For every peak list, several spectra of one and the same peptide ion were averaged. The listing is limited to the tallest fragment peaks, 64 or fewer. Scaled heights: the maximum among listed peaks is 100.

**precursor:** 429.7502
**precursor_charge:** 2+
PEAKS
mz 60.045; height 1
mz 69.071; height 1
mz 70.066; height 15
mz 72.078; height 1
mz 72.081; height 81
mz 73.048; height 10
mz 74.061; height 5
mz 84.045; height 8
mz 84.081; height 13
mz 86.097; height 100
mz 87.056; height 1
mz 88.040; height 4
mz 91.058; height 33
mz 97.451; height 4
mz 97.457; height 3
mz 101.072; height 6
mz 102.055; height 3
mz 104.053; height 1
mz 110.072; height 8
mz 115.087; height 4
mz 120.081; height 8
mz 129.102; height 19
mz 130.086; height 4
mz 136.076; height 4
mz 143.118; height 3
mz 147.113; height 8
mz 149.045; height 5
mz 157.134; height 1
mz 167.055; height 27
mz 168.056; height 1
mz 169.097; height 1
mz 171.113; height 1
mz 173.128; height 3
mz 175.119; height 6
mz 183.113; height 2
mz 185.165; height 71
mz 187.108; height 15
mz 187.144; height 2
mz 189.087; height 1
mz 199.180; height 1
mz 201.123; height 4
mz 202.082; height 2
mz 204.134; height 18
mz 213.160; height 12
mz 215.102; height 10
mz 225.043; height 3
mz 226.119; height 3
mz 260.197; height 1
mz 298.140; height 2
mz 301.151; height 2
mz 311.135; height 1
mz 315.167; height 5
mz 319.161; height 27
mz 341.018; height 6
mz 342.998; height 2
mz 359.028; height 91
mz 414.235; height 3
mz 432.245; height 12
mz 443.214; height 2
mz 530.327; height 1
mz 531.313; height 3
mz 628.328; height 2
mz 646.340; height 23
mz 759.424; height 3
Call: VIN[Deamidated]VIN[Deamidated]GK, 99%
Mods: deamidation on N3 and deamidation on N6
Bonds covered: 7 of 7
Protein's organism: Escherichia coli
Peaks accounted for:
* 86.097 = immonium L/I
* 72.081 = immonium V
* 185.165 = a2
* 319.161 = y3
* 646.340 = y6
* 129.102 = y1-H2O
* 204.134 = y2
* 187.108 = y2-NH3
* 84.081 = immonium K-NH3
* 213.160 = b2
* 432.245 = y4
* 215.102 = N[Deamidated]V internal
* 147.113 = y1
* 130.086 = y1-NH3
* 531.313 = y5
* 414.235 = y4-H2O
* 759.424 = y7
* 301.151 = y3-H2O
* 443.214 = N[Deamidated]VIN[Deamidated] internal

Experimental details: Origin (species): Escherichia coli. The fragments were produced by HCD.